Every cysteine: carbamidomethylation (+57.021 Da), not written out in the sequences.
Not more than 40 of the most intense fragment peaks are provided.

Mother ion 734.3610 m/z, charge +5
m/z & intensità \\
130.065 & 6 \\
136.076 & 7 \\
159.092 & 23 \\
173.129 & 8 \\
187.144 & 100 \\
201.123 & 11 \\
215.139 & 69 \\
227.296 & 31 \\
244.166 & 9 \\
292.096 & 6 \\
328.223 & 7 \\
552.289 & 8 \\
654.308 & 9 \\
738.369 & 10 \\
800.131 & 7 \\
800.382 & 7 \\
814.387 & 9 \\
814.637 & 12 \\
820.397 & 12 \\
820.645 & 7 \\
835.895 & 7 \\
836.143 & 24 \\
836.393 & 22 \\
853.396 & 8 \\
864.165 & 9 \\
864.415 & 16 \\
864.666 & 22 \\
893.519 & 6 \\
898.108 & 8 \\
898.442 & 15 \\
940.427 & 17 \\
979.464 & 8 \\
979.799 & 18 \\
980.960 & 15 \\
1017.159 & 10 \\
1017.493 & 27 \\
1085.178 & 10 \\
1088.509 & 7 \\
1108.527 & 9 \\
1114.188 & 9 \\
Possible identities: {"TLISGM(+15.99)IDEPHAIVVDPLRGTM(+15.99)YWSDWGNHPK": "highly likely"}
Modifications: oxidation on M6 and oxidation on M22
Calculated monoisotopic mass: 3666.7599 Da
Error: +2.4 ppm
Explained intensity: 66%
Bonds covered: 12 of 31
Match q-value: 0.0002
Protein: Prolow-density lipoprotein receptor-related protein 1 (LRP1, Q07954)
Location: 3994-4025
Protein's organism: Homo sapiens
Stretches of unproven order: T1-L2, G5-M6, D8-E9, P10-D16, P17-W24, G28-H30, P31-K32
Peak annotations: 136.076 imm. Y; 159.092 imm. W; 173.129 int IS-CO; 187.144 a2; 201.123 int IS; 215.139 b2; 244.166 y2; 292.096 int SGM(+15.99); 328.223 b3; 552.289 y5; 654.308 y16+++; 738.369 y6; 853.396 y7; 898.108 y23+++; 898.442 y23+++ 13C; 940.427 y8; 979.464 y25+++; 979.799 y25+++ 13C; 980.960 y16++; 1017.159 y26+++; 1017.493 y26+++ 13C; 1085.178 y28+++; 1114.188 y29+++

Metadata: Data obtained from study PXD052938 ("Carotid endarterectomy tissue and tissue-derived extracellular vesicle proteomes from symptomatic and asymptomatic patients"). Species sampled: Homo sapiens. The digesting enzyme was trypsin. Fragmentation was carried out by HCD, with Orbitrap Exploris 480 as the instrument.